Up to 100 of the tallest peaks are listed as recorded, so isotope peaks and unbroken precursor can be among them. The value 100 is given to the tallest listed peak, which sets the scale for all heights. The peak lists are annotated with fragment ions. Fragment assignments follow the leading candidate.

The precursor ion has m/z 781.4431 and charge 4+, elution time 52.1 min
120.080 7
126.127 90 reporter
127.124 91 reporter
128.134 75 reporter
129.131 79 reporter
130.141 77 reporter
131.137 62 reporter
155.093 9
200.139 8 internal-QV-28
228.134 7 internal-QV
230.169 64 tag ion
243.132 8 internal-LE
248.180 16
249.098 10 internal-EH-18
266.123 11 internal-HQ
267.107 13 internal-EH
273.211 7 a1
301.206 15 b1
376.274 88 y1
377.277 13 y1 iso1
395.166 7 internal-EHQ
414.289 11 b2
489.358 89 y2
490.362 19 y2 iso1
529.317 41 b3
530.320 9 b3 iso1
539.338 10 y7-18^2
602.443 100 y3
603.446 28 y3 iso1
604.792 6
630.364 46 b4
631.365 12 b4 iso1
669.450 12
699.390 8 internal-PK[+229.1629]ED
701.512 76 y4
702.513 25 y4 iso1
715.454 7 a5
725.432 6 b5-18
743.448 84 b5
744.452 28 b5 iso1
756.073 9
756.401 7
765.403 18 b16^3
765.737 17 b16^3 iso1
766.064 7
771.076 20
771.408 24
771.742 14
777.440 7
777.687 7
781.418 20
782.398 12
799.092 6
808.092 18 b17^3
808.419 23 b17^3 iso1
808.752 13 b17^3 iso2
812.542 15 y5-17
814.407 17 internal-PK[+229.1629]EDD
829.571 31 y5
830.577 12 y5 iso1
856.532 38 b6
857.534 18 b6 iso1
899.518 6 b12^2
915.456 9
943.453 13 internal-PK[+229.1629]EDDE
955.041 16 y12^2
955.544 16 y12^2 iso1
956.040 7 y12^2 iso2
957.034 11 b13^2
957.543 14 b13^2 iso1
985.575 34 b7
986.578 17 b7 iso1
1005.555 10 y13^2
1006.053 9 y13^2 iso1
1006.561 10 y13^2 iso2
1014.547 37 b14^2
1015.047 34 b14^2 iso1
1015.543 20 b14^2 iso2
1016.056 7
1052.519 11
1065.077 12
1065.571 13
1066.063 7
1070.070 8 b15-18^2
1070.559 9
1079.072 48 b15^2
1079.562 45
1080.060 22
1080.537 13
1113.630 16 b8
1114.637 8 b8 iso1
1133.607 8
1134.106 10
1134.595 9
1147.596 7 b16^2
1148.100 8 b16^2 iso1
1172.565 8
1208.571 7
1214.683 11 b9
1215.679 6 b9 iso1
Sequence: [+229.1629]-ALDTLLEQTPK[+229.1629]EDDEHQVIIK[+229.1629]
Reliability: high
Monoisotopic mass: 3121.7479 Da | Bond coverage: 18 of 20 | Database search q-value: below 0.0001 | Species: Homo sapiens | Neutral mass: 3121.743 Da | Residues whose order the peaks leave open: P10-E12

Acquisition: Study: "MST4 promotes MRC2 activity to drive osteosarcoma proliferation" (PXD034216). The biological source of the sample is Homo sapiens. Recorded for this sample: strain: SaOS-2; material: osteosarcoma cells; tmt mix: MST4 overexpression and empty vector control, three replicates each. Digestion enzyme: trypsin. Data were collected with HCD fragmentation on Orbitrap Fusion.